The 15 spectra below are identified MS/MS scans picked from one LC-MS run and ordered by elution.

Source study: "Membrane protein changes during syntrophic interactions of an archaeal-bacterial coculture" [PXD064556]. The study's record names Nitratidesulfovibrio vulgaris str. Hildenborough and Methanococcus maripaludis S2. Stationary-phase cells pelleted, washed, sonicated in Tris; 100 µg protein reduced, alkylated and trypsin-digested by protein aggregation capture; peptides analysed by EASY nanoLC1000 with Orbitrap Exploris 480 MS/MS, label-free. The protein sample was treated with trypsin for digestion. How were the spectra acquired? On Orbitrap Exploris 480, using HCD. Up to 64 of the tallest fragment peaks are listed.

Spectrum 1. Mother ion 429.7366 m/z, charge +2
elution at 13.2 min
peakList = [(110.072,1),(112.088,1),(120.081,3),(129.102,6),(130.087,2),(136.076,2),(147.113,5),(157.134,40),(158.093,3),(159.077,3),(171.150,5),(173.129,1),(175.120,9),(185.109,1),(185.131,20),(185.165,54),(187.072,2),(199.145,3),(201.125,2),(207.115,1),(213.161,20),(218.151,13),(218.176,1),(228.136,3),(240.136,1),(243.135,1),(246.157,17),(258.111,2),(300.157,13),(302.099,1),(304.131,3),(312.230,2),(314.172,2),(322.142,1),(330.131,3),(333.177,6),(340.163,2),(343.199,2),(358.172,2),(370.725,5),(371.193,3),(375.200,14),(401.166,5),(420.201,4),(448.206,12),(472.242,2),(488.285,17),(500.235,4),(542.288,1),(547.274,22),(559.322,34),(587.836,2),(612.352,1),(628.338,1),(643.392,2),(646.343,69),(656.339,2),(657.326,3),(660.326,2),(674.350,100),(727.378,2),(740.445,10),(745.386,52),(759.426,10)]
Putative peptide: LADAIEAR
P(correct): 0.90
Mods: none
Error: -2.4 ppm
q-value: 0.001
Protein match: Molybdopterin-guanine dinucleotide biosynthesis protein B, putative (DVU_0589, Q72EI9)
Location: 30-37
Protein's organism: Nitratidesulfovibrio vulgaris
Neutral mass: 857.459 Da
Assignments: y6 = 674.350 | y7 = 745.386 | a2 = 157.134 | y5 = 559.322 | b2 = 185.131 | y4 = 488.285 | y2 = 246.157 | y3 = 375.200 | b3 = 300.157 | y1 = 175.120 | b4 = 371.193 | y1-NH3 = 158.093 | internal-AD-CO = 159.077 | y6-NH3 = 657.326 | y7-H2O = 727.378 | y6-H2O = 656.339 | internal-AIE = 314.172 | y3-NH3 = 358.172 | internal-AD = 187.072 | internal-ADA = 258.111 | a4 = 343.199 | imm. R-NH3 = 112.088 | internal-IE = 243.135
Another precursor seems to contribute: VIVVDDAK [z=2] - y1 = 147.113 | b2 = 213.161 | y2 = 218.151 | b3 = 312.230 | y3 = 333.177 | y4 = 448.206 | y5 = 547.274 | y6 = 646.343 | y7 = 759.426

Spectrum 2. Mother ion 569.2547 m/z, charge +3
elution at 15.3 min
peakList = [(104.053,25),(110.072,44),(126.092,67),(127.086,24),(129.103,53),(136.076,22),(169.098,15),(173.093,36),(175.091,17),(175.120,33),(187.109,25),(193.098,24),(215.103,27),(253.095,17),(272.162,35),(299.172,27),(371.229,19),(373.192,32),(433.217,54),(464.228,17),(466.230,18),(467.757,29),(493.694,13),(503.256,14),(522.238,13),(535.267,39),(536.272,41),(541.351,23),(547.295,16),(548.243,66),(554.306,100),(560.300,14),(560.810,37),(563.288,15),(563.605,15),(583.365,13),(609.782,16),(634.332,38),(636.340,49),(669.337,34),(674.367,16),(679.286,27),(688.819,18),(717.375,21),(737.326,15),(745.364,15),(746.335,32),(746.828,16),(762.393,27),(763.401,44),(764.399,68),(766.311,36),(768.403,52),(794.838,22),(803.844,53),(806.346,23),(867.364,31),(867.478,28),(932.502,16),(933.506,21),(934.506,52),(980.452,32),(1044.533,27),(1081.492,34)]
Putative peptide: VDDASHTLTSMDGNSR
P(correct): 0.99
Mods: none
Error: +2.9 ppm
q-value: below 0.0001
Protein match: Flagellar hook-associated protein 2 (DVU_0863, Q72DR6)
Location: 455-470
Protein's organism: Nitratidesulfovibrio vulgaris
Neutral mass: 1704.742 Da
Assignments: y5 = 548.243 | y4 = 433.217 | y15++ = 803.844 | imm. H = 110.072 | y7 = 766.311 | y10 = 1081.492 | y1 = 175.120 | y14++ = 746.335 | y9 = 980.452 | y8 = 867.364 | y6 = 679.286 | b2 = 215.103 | a2 = 187.109 | imm. M = 104.053 | y15-H2O++ = 794.838 | y13++ = 688.819 | y11++ = 609.782 | y14-H2O++ = 737.326

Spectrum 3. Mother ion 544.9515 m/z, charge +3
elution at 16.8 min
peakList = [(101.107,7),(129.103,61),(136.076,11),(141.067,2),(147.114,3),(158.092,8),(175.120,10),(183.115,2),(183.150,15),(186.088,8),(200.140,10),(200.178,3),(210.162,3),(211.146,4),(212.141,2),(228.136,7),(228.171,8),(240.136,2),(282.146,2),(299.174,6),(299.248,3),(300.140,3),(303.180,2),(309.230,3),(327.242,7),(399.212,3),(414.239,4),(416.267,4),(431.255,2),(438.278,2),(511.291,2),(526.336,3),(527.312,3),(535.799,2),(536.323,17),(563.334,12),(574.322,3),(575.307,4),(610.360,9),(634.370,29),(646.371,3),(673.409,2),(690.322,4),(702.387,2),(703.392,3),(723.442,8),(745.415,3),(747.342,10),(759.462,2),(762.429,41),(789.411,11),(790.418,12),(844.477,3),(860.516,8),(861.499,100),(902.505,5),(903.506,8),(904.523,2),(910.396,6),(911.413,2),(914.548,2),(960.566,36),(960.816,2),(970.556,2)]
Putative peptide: KGEVPVIYGDGNQTR
P(correct): 0.90
Mods: none
Error: +3.6 ppm
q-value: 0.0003
Protein match: UDP-glucose 4-epimerase related (MMP1090, Q6LYA1)
Location: 204-218
Protein's organism: Methanococcus maripaludis
Neutral mass: 1631.833 Da
Assignments: imm. Y = 136.076 | y1 = 175.120 | y7 = 747.342 | b6 = 610.360 | b7 = 723.442 | y1-NH3 = 158.092 | a1 = 101.107 | b4 = 414.239 | y6 = 690.322 | b5 = 511.291
Another precursor seems to contribute: KVVQAFLQR [z=2] - b2 = 228.171 | y2 = 303.180 | b3 = 327.242 | y3 = 416.267 | b5 = 526.336 | y4 = 563.334 | y5 = 634.370 | b6 = 673.409 | y6 = 762.429 | y7 = 861.499 | b8 = 914.548 | y8 = 960.566

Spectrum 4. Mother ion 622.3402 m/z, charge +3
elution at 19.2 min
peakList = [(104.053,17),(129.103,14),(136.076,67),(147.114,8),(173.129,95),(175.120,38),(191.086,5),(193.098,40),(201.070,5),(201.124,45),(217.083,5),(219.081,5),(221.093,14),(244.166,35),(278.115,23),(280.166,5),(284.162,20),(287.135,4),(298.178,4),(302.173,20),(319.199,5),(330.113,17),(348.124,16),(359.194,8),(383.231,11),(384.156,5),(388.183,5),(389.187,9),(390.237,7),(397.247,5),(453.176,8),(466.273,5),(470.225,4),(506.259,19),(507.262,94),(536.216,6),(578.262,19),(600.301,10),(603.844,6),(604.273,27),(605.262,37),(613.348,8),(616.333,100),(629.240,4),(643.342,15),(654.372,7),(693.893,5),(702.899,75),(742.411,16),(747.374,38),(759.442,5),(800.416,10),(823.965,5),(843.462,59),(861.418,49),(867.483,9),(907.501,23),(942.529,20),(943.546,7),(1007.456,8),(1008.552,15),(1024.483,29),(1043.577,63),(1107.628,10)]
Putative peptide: MSEIPTVVTPTKDYKR
P(correct): 0.99
Mods: none
Error: +12.0 ppm
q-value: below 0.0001
Protein match: Tetrahydromethanopterin S-methyltransferase subunit G (mtrG, Q6LWY8)
Location: 1-16
Protein's organism: Methanococcus maripaludis
Neutral mass: 1863.999 Da
Assignments: p-H2O+++ = 616.333 | y12++ = 702.899 | imm. Y = 136.076 | y1 = 175.120 | y7 = 907.501 | imm. M = 104.053 | b3-H2O = 330.113 | b3 = 348.124 | y8 = 1008.552 | y9 = 1107.628 | y15++ = 867.483 | y11++ = 654.372 | y10++ = 603.844 | internal-PTV-H2O = 280.166 | y12-H2O++ = 693.893 | a2 = 191.086 | b2 = 219.081 | y14++ = 823.965 | b2-H2O = 201.070 | internal-PTVV = 397.247 | y13++ = 759.442 | internal-PTV = 298.178
Another precursor seems to contribute: GYYNMPEATAK [z=2] - y1 = 147.114 | b2 = 221.093 | y3 = 319.199 | b3 = 384.156 | y4 = 390.237 | b5 = 629.240 | y7 = 747.374 | y8 = 861.418 | y9 = 1024.483

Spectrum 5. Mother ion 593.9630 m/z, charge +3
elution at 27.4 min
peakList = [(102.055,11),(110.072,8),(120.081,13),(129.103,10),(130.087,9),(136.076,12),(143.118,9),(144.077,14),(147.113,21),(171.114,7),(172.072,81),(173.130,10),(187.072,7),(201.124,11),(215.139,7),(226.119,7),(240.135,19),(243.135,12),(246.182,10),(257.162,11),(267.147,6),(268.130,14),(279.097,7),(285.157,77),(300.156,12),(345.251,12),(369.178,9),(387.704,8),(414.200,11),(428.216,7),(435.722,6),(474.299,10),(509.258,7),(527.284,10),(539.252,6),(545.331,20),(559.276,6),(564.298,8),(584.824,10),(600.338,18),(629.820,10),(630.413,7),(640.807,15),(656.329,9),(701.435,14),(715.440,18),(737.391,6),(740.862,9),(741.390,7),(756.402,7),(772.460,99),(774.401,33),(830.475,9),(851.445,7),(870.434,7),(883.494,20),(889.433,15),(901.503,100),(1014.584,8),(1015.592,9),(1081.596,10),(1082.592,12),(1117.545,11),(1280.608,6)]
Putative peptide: ADISIYDIDPEEKSGK
P(correct): 0.90
Mods: none
Error: +5.5 ppm
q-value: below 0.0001
Protein match: Tungsten containing formylmethanofuran dehydrogenase, subunit A (fwdA, Q6LXU8)
Location: 464-479
Protein's organism: Methanococcus maripaludis
Neutral mass: 1778.867 Da
Assignments: y7 = 774.401 | y1 = 147.113 | y8 = 889.433 | y11++ = 640.807 | imm. Y = 136.076 | b3 = 300.156 | imm. E = 102.055 | y10 = 1117.545 | y1-H2O = 129.103 | b4-H2O = 369.178 | y13++ = 740.862 | y1-NH3 = 130.087 | y7++ = 387.704 | b2 = 187.072 | y11 = 1280.608 | y10++ = 559.276
Another precursor seems to contribute: NGLEGGLAEVVK [z=2] - b2 = 172.072 | y2 = 246.182 | b3 = 285.157 | y3 = 345.251 | b4 = 414.200 | y5 = 545.331 | y7 = 715.440 | y8 = 772.460 | y9 = 901.503 | y10 = 1014.584

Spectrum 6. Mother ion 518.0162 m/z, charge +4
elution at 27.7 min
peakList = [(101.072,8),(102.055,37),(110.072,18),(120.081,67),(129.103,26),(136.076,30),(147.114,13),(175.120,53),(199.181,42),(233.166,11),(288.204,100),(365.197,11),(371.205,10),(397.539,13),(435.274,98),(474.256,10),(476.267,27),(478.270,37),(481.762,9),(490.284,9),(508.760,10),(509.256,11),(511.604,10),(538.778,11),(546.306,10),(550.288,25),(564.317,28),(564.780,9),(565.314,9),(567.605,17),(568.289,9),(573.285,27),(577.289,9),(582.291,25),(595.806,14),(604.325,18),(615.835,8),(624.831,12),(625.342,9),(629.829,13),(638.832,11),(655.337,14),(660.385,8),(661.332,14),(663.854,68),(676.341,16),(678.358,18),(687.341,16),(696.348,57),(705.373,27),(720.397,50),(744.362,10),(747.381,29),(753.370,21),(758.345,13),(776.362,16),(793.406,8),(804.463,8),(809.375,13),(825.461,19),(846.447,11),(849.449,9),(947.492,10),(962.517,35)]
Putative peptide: EYRKELQESLDNEFLR
P(correct): 0.99
Mods: none
Error: +6.4 ppm
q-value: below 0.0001
Protein match: Iron-sulfur cluster-binding protein (DVU_3033, Q726S3)
Location: 9-24
Protein's organism: Nitratidesulfovibrio vulgaris
Neutral mass: 2068.036 Da
Assignments: y2 = 288.204 | y3 = 435.274 | imm. F = 120.081 | b11++ = 696.348 | y1 = 175.120 | a1 = 102.055 | imm. Y = 136.076 | y4 = 564.317 | b9-H2O++ = 573.285 | b9++ = 582.291 | b12++ = 753.370 | y5 = 678.358 | b11-H2O++ = 687.341 | y6-NH3 = 776.362 | y5-NH3 = 661.332 | b13-NH3++ = 809.375 | b10-H2O++ = 629.829 | b8++ = 538.778 | b10++ = 638.832 | y4-H2O = 546.306 | b12-H2O++ = 744.362 | b7 = 947.492 | b7++ = 474.256 | imm. Q = 101.072

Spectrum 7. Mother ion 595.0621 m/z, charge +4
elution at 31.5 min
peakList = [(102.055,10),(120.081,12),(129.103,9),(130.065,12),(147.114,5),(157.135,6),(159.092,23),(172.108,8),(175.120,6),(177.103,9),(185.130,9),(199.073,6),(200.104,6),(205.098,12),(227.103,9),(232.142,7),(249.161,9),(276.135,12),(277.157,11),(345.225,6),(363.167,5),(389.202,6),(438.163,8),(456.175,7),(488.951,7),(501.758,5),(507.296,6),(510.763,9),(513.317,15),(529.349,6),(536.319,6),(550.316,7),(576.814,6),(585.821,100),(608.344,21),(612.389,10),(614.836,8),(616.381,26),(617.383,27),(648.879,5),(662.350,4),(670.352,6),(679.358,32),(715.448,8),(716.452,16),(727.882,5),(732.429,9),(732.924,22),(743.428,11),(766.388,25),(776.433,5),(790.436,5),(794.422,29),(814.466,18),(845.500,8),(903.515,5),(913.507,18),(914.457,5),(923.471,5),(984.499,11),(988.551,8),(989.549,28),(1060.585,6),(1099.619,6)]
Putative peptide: LAEKLKEMGVEEPEWTNFVK
P(correct): 0.90
Mods: none
Error: +6.6 ppm
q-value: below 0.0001
Protein match: Small ribosomal subunit protein eS19 (rps19e, Q6M0W2)
Location: 16-35
Protein's organism: Methanococcus maripaludis
Neutral mass: 2376.219 Da
Assignments: b12++ = 679.358 | y6 = 794.422 | imm. W = 159.092 | y5 = 608.344 | imm. F = 120.081 | imm. E = 102.055 | y1-H2O = 129.103 | y8++ = 510.763 | b2 = 185.130 | b11++ = 614.836 | b10++ = 550.316 | y4 = 507.296 | y6-NH3++ = 389.202 | b12-H2O++ = 670.352 | a2 = 157.135 | b10 = 1099.619 | y1 = 147.114 | internal-TNF = 363.167 | y7 = 923.471 | b13++ = 727.882 | y8-H2O++ = 501.758

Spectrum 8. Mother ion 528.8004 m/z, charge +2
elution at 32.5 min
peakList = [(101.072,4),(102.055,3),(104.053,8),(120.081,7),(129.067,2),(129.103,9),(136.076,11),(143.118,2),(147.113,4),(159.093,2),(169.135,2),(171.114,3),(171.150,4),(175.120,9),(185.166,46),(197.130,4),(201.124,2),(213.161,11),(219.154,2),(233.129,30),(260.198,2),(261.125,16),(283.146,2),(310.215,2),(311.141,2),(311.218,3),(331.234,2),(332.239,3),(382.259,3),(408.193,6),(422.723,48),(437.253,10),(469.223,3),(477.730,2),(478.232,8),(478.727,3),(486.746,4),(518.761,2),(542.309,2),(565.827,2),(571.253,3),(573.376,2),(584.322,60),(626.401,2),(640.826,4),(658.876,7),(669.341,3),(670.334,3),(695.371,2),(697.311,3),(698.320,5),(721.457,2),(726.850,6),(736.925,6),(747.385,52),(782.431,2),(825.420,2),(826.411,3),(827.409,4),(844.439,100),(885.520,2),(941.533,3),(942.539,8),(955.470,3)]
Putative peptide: VIPYFYVR
P(correct): 0.99
Mods: none
Error: +5.5 ppm
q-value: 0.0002
Protein match: Exopolysaccharide biosynthesis protein, putative (DVU_0327, Q72F87)
Location: 353-360
Protein's organism: Nitratidesulfovibrio vulgaris
Neutral mass: 1055.586 Da
Assignments: y6 = 844.439 | y4 = 584.322 | y5 = 747.385 | y6++ = 422.723 | a2 = 185.166 | internal-PY-CO = 233.129 | internal-PY = 261.125 | imm. Y = 136.076 | b2 = 213.161 | y3 = 437.253 | y1 = 175.120 | imm. F = 120.081 | internal-PYF = 408.193 | y6-NH3 = 827.409 | b3 = 310.215 | internal-YF-CO = 283.146 | internal-YF = 311.141

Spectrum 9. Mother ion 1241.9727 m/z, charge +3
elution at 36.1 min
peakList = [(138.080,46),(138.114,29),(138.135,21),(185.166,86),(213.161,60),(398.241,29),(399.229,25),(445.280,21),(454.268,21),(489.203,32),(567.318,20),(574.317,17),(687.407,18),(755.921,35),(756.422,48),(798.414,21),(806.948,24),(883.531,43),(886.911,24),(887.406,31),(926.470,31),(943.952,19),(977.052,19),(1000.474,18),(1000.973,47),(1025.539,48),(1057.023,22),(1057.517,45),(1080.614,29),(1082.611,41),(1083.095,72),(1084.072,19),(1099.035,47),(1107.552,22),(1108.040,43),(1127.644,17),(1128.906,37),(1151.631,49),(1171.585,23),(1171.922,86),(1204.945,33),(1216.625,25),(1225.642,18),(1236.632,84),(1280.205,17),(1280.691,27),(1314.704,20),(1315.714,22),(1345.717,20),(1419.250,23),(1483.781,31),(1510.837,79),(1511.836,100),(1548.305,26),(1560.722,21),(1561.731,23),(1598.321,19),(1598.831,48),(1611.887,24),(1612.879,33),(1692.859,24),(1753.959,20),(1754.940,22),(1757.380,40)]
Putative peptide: IVEGMTEQFMKEHPDINITPVYAGIYRETLTK
P(correct): 0.90
Mods: none
Error: +7.4 ppm
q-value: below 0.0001
Protein match: ABC transporter, periplasmic substrate-binding protein (DVU_3162, Q725I7)
Location: 47-78
Protein's organism: Nitratidesulfovibrio vulgaris
Neutral mass: 3722.896 Da
Assignments: y13 13C = 1511.836 | a2 = 185.166 | y13 = 1510.837 | b2 = 213.161 | y10 = 1151.631 | y18-NH3++ = 1025.539 | y13++ 13C = 756.422 | b19-NH3++ = 1099.035 | b18++ 13C = 1057.517 | y19++ = 1082.611 | y13++ = 755.921 | y14 13C = 1612.879 | b15++ 13C = 887.406 | y9 = 1080.614 | b4 = 399.229 | y14 = 1611.887 | b15++ = 886.911 | b13 13C = 1561.731 | b19++ = 1107.552 | y11 13C = 1315.714 | b18++ = 1057.023 | b13 = 1560.722 | y10-H2O++ = 567.318 | y11 = 1314.704 | b17++ = 1000.474 | y5-NH3 = 574.317

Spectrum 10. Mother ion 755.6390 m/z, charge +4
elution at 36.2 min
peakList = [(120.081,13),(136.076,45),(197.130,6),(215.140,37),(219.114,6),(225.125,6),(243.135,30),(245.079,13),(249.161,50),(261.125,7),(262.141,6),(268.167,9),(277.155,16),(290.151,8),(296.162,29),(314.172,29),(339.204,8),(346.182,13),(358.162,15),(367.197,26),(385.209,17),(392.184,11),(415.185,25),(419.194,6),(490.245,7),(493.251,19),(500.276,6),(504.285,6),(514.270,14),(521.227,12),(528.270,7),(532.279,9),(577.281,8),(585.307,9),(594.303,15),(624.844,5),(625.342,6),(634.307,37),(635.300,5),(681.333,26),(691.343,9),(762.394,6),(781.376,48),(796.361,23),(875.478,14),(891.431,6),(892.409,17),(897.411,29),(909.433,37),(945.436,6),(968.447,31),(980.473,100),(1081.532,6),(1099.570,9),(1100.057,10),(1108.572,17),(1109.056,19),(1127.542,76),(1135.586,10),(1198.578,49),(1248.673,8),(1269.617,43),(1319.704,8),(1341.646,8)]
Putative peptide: YLDEIGIPDLGKHNLPYIATDSTFGNR
P(correct): 0.99
Mods: none
Error: +6.0 ppm
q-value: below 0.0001
Protein match: Coenzyme F420 hydrogenase subunit alpha (fruA, Q6LXG9)
Location: 200-226
Protein's organism: Methanococcus maripaludis
Neutral mass: 3018.527 Da
Assignments: a2 = 249.161 | imm. Y = 136.076 | b5 = 634.307 | y9 = 968.447 | y8 = 897.411 | y6 = 681.333 | internal-DEIG = 415.185 | y7 = 796.361 | y4 = 493.251 | y20++ = 1108.572 | b2 = 277.155 | y5 = 594.303 | internal-LDE = 358.162 | imm. F = 120.081 | y3 = 346.182 | b4 = 521.227 | b3 = 392.184 | y20-NH3++ = 1100.057 | y20-H2O++ = 1099.570 | internal-GIP = 268.167 | y5-NH3 = 577.281 | y12 = 1341.646 | y10 = 1081.532
Another precursor seems to contribute: ELAAFAQFGSDLDK [z=2] - b2 = 243.135 | y2 = 262.141 | b3 = 314.172 | b4 = 385.209 | b5 = 532.279 | y7 = 781.376 | y8 = 909.433 | y9 = 980.473 | y10 = 1127.542 | y11 = 1198.578 | y12 = 1269.617

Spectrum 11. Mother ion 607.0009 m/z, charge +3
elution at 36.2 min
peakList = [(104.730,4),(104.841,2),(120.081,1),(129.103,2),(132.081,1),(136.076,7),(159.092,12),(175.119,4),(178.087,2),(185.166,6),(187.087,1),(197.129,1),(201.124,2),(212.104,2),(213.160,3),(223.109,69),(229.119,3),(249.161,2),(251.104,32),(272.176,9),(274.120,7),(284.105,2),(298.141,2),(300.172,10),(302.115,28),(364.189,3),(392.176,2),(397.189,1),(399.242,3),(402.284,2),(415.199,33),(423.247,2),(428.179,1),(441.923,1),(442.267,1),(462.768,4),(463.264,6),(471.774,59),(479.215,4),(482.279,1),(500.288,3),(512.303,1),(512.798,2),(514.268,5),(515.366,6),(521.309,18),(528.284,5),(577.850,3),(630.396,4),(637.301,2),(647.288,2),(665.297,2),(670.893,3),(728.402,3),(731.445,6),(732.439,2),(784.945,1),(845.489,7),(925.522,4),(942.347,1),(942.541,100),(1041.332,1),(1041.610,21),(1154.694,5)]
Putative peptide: SYIDWIVPNTDLKVR
P(correct): 0.99
Mods: none
Error: +7.3 ppm
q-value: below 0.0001
Neutral mass: 1817.981 Da
Assignments: y8 = 942.541 | a2 = 223.109 | y8++ = 471.774 | internal-IDW = 415.199 | b2 = 251.104 | internal-DW = 302.115 | y9 = 1041.610 | y9++ = 521.309 | imm. W = 159.092 | internal-WI = 300.172 | internal-WI-CO = 272.176 | imm. Y = 136.076 | y7 = 845.489 | internal-DW-CO = 274.120 | y8-NH3++ = 463.264 | y4 = 515.366 | internal-IV-CO = 185.166 | y6 = 731.445 | y10 = 1154.694 | internal-IDWI = 528.284 | internal-DWIV = 514.268 | y8-NH3 = 925.522 | b4 = 479.215 | y8-H2O++ = 462.768 | y5 = 630.396 | y1 = 175.119 | y11++ = 670.893 | y12++ = 728.402 | internal-ID = 229.119 | b3 = 364.189 | y10++ = 577.850 | internal-IV = 213.160 | internal-WIV = 399.242 | b5 = 665.297 | internal-PN = 212.104 | y7++ = 423.247 | internal-ID-CO = 201.124 | a5 = 637.301 | y9-NH3++ = 512.798 | y3 = 402.284 | b5-H2O = 647.288 | y13++ = 784.945 | internal-PNTD = 428.179 | y9-H2O++ = 512.303 | internal-VP = 197.129

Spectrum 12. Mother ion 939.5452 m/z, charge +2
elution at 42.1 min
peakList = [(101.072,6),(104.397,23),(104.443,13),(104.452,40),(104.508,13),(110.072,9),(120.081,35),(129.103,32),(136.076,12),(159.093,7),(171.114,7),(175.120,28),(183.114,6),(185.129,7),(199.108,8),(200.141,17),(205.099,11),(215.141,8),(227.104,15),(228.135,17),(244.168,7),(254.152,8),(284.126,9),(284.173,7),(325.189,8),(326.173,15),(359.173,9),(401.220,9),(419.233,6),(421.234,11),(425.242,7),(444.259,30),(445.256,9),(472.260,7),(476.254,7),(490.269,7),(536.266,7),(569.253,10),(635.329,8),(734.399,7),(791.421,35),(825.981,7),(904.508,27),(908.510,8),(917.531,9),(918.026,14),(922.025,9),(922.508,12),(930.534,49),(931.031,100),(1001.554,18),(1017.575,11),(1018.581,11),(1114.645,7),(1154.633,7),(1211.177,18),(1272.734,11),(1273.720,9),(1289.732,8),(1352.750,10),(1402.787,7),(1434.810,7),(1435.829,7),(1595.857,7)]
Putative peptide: QVFTLSALAYALRPATR
P(correct): 0.90
Mods: none
Error: +12.5 ppm
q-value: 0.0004
Protein match: Uncharacterized protein (DVU_0501, Q72ER8)
Location: 137-153
Protein's organism: Nitratidesulfovibrio vulgaris
Neutral mass: 1877.076 Da
Assignments: p-NH3++ = 931.031 | p-H2O++ = 930.534 | imm. F = 120.081 | y4 = 444.259 | y1 = 175.120 | y9-NH3 = 1001.554 | a2 = 200.141 | b2 = 228.135 | imm. Y = 136.076 | y9 = 1018.581 | y12 = 1289.732 | b4 = 476.254 | b13 = 1434.810 | y15++ = 825.981 | y10-NH3 = 1114.645 | internal-ALAY = 419.233 | a1 = 101.072

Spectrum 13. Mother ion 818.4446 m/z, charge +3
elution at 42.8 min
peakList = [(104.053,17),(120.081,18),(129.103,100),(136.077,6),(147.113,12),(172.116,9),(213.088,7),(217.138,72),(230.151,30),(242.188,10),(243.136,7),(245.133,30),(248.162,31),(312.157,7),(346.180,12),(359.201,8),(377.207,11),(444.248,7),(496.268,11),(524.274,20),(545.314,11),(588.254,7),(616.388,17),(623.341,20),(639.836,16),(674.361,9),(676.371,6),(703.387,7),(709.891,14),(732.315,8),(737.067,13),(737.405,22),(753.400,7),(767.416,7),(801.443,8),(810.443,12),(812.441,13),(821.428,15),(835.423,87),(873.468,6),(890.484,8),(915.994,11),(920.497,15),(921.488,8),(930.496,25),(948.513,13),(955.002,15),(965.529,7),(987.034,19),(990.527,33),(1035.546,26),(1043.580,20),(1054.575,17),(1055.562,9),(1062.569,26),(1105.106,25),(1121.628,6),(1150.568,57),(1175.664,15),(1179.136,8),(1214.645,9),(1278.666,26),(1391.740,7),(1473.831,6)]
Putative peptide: MLTKAEFVAALKDSLPDVFETK
P(correct): 0.99
Mods: none
Error: +8.0 ppm
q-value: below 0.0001
Protein match: DNA-binding protein HU (hup-4, Q725K7)
Location: 1-22
Protein's organism: Nitratidesulfovibrio vulgaris
Neutral mass: 2452.312 Da
Assignments: y1-H2O = 129.103 | y7 = 835.423 | a2 = 217.138 | y10 = 1150.568 | y18++ = 990.527 | y2 = 248.162 | b2 = 245.133 | y2-H2O = 230.151 | y11 = 1278.666 | b10 = 1062.569 | y9 = 1035.546 | y20++ = 1105.106 | y8-H2O = 930.496 | y20+++ 13C = 737.405 | y4 = 524.274 | y5 = 623.341 | imm. F = 120.081 | imm. M = 104.053 | y19++ = 1054.575 | y11++ = 639.836 | y17++ = 955.002 | b7 = 821.428 | b8 = 920.497 | b11 = 1175.664 | b13++ = 709.891 | p-H2O+++ = 812.441 | y8 = 948.513 | y20+++ = 737.067 | y1 = 147.113 | b3 = 346.180 | b9++ = 496.268 | b17++ = 915.994 | y3 = 377.207 | b5 = 545.314 | internal-LK = 242.188 | b6 = 674.361 | y16++ = 890.484 | b15-NH3++ = 801.443 | y3-H2O = 359.201 | y14++ = 767.416 | y12 = 1391.740 | internal-PDV = 312.157 | b14++ = 753.400 | internal-PD = 213.088 | y19+++ = 703.387 | b18++ = 965.529 | internal-LKDS = 444.248

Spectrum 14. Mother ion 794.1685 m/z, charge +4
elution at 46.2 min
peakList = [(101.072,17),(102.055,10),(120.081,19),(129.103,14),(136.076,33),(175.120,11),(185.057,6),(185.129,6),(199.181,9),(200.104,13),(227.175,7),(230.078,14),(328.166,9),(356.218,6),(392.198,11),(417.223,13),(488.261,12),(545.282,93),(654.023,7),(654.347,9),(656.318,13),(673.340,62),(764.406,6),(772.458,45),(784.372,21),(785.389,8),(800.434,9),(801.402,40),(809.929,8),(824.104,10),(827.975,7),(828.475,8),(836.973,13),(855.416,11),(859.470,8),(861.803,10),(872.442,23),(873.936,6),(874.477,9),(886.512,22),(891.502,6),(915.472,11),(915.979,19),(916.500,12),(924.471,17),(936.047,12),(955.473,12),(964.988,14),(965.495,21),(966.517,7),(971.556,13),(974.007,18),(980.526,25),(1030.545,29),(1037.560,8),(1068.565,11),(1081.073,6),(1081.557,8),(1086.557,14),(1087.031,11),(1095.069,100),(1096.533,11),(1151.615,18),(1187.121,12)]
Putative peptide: DNPDLVLEVLREHSETVLEIAQQGANQR
P(correct): 0.99
Mods: none
Error: +10.6 ppm
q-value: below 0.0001
Protein match: DSBA-like thioredoxin domain protein (DVU_0034, Q72G27)
Location: 38-65
Protein's organism: Nitratidesulfovibrio vulgaris
Neutral mass: 3172.645 Da
Assignments: b19++ = 1095.069 | y5 = 545.282 | y6 = 673.340 | y7 = 801.402 | b18++ = 1030.545 | y8 = 872.442 | y7-NH3 = 784.372 | b17-NH3++ = 965.495 | b16-H2O++ 13C = 915.979 | b17++ = 974.007 | b20++ = 1151.615 | imm. Q = 101.072 | b16++ = 924.471 | b2 = 230.078 | b17-H2O++ = 964.988 | b19-NH3++ = 1086.557 | y3 = 417.223 | y6-NH3 = 656.318 | internal-AQ = 200.104 | b21++ = 1187.121 | y4 = 488.261 | y17++ = 955.473 | y8-NH3 = 855.416 | y1 = 175.120 | b16-H2O++ = 915.472 | imm. E = 102.055 | internal-AQQ = 328.166 | y19-NH3++ = 1081.557 | internal-LEI = 356.218 | b15++ = 873.936 | internal-IA = 185.129 | y19-H2O++ = 1081.073

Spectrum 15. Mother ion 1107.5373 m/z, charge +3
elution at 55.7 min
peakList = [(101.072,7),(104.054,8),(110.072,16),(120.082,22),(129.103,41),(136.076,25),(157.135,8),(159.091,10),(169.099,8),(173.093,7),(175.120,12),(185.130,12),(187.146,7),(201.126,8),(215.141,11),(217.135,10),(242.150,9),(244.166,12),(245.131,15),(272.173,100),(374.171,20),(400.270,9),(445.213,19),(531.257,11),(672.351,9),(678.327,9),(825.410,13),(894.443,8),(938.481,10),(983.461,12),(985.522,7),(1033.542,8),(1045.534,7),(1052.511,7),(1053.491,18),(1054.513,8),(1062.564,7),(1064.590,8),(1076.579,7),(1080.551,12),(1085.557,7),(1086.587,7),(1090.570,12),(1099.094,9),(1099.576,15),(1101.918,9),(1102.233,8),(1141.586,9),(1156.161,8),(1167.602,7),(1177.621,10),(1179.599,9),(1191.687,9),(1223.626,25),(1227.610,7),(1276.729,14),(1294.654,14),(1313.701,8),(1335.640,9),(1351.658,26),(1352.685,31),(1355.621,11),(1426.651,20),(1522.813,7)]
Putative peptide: GMAMHLVDGASVGEAPFEAVGAGLDIFFGSDPR
P(correct): 0.90
Mods: none
Error: +7.8 ppm
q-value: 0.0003
Protein match: DUF4139 domain-containing protein (DVU_0631, Q72EE7)
Location: 384-416
Protein's organism: Nitratidesulfovibrio vulgaris
Neutral mass: 3319.590 Da
Assignments: y2 = 272.173 | y13 = 1351.658 | y11 = 1223.626 | imm. F = 120.082 | b15 = 1426.651 | internal-PFE = 374.171 | internal-EAPF = 445.213 | imm. H = 110.072 | y12 = 1294.654 | y1 = 175.120 | b10 = 983.461 | y5 = 531.257 | b14 = 1355.621 | y8 = 938.481 | internal-AGL = 242.150 | y6 = 678.327 | imm. M = 104.054